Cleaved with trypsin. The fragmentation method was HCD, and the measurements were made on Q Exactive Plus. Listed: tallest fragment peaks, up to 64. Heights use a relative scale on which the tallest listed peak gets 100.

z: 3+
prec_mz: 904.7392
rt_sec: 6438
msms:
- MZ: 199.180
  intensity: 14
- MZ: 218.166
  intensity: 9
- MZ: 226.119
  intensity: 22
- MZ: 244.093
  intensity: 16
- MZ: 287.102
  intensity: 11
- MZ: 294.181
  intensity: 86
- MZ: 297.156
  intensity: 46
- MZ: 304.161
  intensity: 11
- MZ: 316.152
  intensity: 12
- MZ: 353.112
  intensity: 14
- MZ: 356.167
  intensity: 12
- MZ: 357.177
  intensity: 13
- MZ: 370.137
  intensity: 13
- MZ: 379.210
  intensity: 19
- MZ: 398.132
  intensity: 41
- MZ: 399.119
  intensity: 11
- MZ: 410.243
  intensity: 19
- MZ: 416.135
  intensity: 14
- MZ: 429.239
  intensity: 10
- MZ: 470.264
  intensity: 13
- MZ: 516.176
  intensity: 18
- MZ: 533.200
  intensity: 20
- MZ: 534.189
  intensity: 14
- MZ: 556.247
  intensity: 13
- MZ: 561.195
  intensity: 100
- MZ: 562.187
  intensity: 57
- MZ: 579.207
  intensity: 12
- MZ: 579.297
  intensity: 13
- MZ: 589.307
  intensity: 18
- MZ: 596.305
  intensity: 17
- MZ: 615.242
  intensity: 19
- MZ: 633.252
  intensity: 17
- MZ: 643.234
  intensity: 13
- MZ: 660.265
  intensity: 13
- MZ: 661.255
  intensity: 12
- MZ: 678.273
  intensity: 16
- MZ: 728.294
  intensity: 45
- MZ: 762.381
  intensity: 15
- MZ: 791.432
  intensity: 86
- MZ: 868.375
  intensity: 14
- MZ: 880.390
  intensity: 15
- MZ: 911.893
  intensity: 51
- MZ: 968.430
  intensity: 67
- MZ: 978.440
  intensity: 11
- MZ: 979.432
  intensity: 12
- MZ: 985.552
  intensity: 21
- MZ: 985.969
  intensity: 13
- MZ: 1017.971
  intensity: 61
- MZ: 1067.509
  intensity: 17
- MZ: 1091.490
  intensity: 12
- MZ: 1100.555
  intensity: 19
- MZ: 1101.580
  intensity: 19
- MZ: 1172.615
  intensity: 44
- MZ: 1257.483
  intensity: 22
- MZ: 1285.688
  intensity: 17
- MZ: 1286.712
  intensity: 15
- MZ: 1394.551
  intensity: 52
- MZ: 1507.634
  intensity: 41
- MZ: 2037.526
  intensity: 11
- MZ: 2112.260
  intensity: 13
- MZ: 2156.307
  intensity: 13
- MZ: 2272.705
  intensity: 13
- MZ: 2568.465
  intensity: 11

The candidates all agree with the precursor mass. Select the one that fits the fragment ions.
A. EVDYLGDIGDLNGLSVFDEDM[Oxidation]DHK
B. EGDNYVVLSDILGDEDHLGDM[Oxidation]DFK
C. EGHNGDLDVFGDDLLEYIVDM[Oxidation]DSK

Candidate B. Compare the matched b and y ions: 1 for A, 14 for B and 0 for C.

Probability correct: 0.99
Matched peaks: y2 at 294.181, y4 at 556.247, y6 at 728.294, y8 at 978.440, y12 at 1394.551, y13 at 1507.634, y15++ at 868.375, y16++ at 911.893, y17++ at 968.430, y18++ at 1017.971, y19++ at 1067.509, b4 at 416.135, b5 at 579.207, b6 at 678.273, y18-CH4SO++ at 985.969, b4-H2O at 398.132, b4-NH3 at 399.119, b5-H2O at 561.195, b5-NH3 at 562.187, b6-H2O at 660.265, b6-NH3 at 661.255, int LSD at 316.152